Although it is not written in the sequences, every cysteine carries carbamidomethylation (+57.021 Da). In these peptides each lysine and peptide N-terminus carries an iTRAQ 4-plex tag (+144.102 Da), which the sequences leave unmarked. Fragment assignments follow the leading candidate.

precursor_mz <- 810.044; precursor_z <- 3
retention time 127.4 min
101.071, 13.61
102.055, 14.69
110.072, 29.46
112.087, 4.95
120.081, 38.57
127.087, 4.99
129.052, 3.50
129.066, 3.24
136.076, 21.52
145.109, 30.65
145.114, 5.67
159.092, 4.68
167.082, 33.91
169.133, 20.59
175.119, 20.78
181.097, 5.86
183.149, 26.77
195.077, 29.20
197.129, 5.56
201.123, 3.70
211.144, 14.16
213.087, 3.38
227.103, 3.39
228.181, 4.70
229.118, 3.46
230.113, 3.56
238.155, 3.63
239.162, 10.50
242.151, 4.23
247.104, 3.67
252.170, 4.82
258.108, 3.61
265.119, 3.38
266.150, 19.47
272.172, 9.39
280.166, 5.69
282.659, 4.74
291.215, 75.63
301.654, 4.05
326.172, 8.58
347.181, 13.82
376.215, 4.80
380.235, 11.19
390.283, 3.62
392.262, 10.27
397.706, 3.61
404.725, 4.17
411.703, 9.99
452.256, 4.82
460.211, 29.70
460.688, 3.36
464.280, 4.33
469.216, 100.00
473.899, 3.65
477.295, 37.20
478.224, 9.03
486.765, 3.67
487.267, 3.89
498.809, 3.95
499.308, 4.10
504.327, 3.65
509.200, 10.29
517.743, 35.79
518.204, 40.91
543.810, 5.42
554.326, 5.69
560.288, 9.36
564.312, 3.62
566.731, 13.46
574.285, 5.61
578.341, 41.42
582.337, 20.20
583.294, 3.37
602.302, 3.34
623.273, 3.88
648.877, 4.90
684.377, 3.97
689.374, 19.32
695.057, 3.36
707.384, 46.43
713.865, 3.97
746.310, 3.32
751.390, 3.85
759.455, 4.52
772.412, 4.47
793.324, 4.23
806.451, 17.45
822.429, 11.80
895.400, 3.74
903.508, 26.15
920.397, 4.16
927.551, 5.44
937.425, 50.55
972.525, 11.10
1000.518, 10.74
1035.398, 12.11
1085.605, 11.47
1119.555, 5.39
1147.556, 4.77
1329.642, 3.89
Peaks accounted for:
* 291.22 = y1
* 477.30 = y2
* 578.34 = y3
* 707.38 = y4
* 806.45 = y5
* 903.51 = y6
* 452.26 = y6²⁺
* 460.69 = b6²⁺
* 1035.40 = b7
* 518.20 = b7²⁺
* 566.73 = b8²⁺
* 623.27 = b9²⁺
* 689.37 = y4-H2O
* 972.53 = y7-H3PO4
* 486.77 = y7-H3PO4²⁺
* 1085.61 = y8-H3PO4
* 583.29 = y8-H2O²⁺
* 564.31 = b4-H3PO4
* 282.66 = b4-H3PO4²⁺
* 347.18 = b5-H3PO4²⁺
* 411.70 = b6-H3PO4²⁺
* 937.43 = b7-H3PO4
* 469.22 = b7-H3PO4²⁺
* 509.20 = b7-H2O²⁺
* 517.74 = b8-H3PO4²⁺
* 1147.56 = b9-H3PO4
* 574.29 = b9-H3PO4²⁺
* 169.13 = int(PV-CO)
* 183.15 = int(PL-CO)
* 197.13 = int(PV)
* 201.12 = int(VE-CO)
* 211.14 = int(PL)
* 213.09 = int(DP)
* 229.12 = int(VE)
* 326.17 = int(DPL)
* 102.06 = imm E
* 110.07 = imm H
* 112.09 = imm R-NH3
* 159.09 = imm W
* 145.11 = whole tag
* 487.27 = y7-H3PO4²⁺ M+1
Sequence: HRGS[+79.9663]EEDPLLS[+79.9663]PVETWK (confidence 99%)
Modified residues: phosphorylation on S4 and phosphorylation on S11
Theoretical neutral mass: 2427.1116 Da
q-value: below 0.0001
Measured neutral mass: 2427.110 Da

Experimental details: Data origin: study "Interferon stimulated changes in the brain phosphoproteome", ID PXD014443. Organism(s): Mus musculus. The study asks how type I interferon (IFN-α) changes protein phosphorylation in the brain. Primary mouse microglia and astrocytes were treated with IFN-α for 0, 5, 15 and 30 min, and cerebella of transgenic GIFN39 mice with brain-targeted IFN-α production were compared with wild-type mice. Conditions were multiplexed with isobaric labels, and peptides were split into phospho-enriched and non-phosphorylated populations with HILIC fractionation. Enzyme used for proteolysis: trypsin. These spectra were measured on Q Exactive.